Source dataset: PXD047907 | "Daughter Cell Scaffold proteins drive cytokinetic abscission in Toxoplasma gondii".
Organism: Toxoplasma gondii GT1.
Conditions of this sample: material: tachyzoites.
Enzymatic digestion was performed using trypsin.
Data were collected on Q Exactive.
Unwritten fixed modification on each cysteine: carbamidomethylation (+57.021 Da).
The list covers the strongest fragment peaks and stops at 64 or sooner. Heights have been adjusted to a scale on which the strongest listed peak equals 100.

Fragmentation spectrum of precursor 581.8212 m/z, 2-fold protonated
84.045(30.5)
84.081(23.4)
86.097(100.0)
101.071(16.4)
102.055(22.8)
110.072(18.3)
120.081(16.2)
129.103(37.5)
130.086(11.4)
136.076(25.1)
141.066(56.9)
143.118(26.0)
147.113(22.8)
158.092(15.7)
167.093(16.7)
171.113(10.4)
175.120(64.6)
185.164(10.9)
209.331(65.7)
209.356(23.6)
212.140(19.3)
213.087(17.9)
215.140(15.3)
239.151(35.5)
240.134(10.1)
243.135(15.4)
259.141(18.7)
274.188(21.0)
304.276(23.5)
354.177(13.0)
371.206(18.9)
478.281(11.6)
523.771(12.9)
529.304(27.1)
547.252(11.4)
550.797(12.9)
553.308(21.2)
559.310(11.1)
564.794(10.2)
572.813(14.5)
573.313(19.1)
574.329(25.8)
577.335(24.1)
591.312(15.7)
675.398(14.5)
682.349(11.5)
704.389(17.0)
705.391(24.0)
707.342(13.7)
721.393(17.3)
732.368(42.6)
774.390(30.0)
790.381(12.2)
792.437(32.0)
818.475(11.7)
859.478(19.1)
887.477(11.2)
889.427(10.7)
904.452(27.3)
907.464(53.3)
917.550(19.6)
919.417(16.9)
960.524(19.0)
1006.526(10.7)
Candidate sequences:
1. VRDAFGAGLTR - high
Modified residues: none; Formula: C50H83N17O15; Calculated monoisotopic mass: 1161.6255 Da; Error: +2.1 ppm; Cleavages seen: 7 of 10; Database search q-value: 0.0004; From protein: Rhoptry protein ROP1 (TGGT1_309590, S7W7R3); Residues: 419-429
Marked peaks:
84.045(30.5) <?>
84.081(23.4) <?>
86.097(100.0) <imm L/I>
101.071(16.4) <?>
102.055(22.8) <?>
110.072(18.3) <?>
120.081(16.2) <imm F>
129.103(37.5) <?>
130.086(11.4) <?>
136.076(25.1) <?>
141.066(56.9) <?>
143.118(26.0) <?>
147.113(22.8) <?>
158.092(15.7) <y1-17>
167.093(16.7) <?>
171.113(10.4) <?>
175.120(64.6) <y1>
185.164(10.9) <?>
209.331(65.7) <?>
209.356(23.6) <?>
212.140(19.3) <?>
213.087(17.9) <?>
215.140(15.3) <?>
239.151(35.5) <b2-17>
240.134(10.1) <?>
243.135(15.4) <?>
259.141(18.7) <y2-17>
274.188(21.0) <?>
304.276(23.5) <?>
354.177(13.0) <b3-17>
371.206(18.9) <b3>
478.281(11.6) <?>
523.771(12.9) <y10-17^2>
529.304(27.1) <?>
547.252(11.4) <?>
550.797(12.9) <?>
553.308(21.2) <?>
559.310(11.1) <?>
564.794(10.2) <?>
572.813(14.5) <precursor-18^2>
573.313(19.1) <precursor-17^2>
574.329(25.8) <y6>
577.335(24.1) <?>
591.312(15.7) <?>
675.398(14.5) <?>
682.349(11.5) <?>
704.389(17.0) <?>
705.391(24.0) <?>
707.342(13.7) <?>
721.393(17.3) <y7>
732.368(42.6) <?>
774.390(30.0) <b8>
790.381(12.2) <?>
792.437(32.0) <y8>
818.475(11.7) <?>
859.478(19.1) <a9>
887.477(11.2) <b9>
889.427(10.7) <?>
904.452(27.3) <?>
907.464(53.3) <y9>
917.550(19.6) <?>
919.417(16.9) <?>
960.524(19.0) <?>
1006.526(10.7) <?>